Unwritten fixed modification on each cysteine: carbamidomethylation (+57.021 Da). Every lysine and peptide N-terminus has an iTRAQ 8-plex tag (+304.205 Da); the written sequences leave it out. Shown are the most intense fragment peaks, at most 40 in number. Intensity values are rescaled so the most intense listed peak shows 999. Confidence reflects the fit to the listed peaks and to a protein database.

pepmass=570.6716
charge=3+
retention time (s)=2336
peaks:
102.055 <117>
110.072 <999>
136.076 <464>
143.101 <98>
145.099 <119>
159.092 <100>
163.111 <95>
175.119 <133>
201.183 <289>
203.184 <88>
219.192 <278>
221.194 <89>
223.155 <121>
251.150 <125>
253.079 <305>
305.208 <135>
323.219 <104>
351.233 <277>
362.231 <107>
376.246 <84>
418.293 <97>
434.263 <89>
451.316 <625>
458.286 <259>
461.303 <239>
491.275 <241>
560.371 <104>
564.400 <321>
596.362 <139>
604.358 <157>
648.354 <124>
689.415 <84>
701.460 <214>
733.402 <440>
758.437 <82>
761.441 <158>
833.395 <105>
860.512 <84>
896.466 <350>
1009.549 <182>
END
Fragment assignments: y1 451.316, y2 564.400, y3 701.460, y3++ 351.233, b1 376.246, b2 491.275, b3 604.358, b4 733.402, b5 896.466, b6 1009.549, internal IH-CO 223.155, internal IH 251.150, immonium E 102.055, immonium H 110.072, immonium Y 136.076
Candidate sequences: {"ADLEYIHIK": "99%"}
Modified residues: only the fixed ones
Calculated mass: 1708.9973 Da
Precursor error: -2.5 ppm
Source protein: Putative basement membrane-specific heparan sulfate proteoglycan core protein isoform X11 (C7M84_005268, A0A3R7SUV3)
Location: 159-167
Protein's organism: Penaeus vannamei
Observed mass: 1708.993 Da
Cleavage: one end was not made by the enzyme
Stretches of unproven order: none

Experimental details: Sampled organism(s): Penaeus vannamei. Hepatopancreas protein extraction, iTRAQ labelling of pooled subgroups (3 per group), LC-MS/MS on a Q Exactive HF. Proteins were proteolysed with trypsin. The data come from Q Exactive HF.